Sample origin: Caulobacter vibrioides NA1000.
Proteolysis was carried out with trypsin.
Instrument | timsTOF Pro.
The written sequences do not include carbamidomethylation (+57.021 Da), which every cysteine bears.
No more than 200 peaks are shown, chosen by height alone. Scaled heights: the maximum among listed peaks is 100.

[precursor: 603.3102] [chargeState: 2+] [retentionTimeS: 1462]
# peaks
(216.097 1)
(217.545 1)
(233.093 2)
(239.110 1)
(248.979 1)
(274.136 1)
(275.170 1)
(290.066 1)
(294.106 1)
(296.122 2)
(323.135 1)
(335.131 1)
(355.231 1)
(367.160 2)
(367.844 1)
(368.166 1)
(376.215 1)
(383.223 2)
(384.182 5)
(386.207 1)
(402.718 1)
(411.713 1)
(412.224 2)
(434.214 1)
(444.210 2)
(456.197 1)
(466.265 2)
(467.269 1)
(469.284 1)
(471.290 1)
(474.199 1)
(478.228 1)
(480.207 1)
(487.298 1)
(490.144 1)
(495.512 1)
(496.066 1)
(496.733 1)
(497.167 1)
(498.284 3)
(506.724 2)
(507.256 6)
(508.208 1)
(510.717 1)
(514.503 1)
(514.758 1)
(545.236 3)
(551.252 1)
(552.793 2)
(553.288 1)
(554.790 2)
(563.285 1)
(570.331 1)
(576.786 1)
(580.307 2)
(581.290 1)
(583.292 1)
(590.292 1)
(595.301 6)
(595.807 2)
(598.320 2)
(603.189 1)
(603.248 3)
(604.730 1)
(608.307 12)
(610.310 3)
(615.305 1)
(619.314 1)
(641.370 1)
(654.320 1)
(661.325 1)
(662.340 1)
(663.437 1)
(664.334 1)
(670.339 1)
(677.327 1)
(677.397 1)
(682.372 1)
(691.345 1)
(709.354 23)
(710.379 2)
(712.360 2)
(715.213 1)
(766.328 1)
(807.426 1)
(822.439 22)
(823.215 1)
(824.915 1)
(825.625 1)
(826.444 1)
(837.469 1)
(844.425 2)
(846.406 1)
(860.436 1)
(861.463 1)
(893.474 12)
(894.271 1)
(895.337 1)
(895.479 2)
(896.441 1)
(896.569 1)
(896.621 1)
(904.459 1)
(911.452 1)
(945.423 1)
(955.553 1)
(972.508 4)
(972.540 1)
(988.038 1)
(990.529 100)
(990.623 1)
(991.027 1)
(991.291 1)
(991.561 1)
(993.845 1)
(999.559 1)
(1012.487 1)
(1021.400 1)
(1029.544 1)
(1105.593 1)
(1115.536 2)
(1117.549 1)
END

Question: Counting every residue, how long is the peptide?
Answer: It contains 12 residues.

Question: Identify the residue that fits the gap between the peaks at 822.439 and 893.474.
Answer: The gap equals 71.035 and corresponds to alanine (A), which has a residue mass of 71.037.

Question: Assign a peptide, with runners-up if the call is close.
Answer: TNPALTTMTGAK (very strong)

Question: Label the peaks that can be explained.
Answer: 216.097: b2, 233.093: internal TM, 275.170: y3, 296.122: b3-17, 367.160: b4-17, 368.166: b4-17 M+1, 376.215: y4, 384.182: b4, 402.718: y8-18(2+), 507.256: y5, 552.793: y11(2+), 580.307: b6-18, 581.290: b6-17, 590.292: y6-18, 598.320: b6, 608.307: y6, 691.345: y7-18, 709.354: y7, 822.439: y8, 893.474: y9, 972.508: y10-18, 990.529: y10

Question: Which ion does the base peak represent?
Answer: Peak m/z 990.529 -> y10: the last 10 residues (PALTTMTGAK), charge 1+.

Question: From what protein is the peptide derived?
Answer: histidine kinase (cckA, A0A0H3C8Q4), residues 224 to 235.

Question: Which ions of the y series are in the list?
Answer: y3, y4, y5, y6, y7, y8, y9, y10 and y11.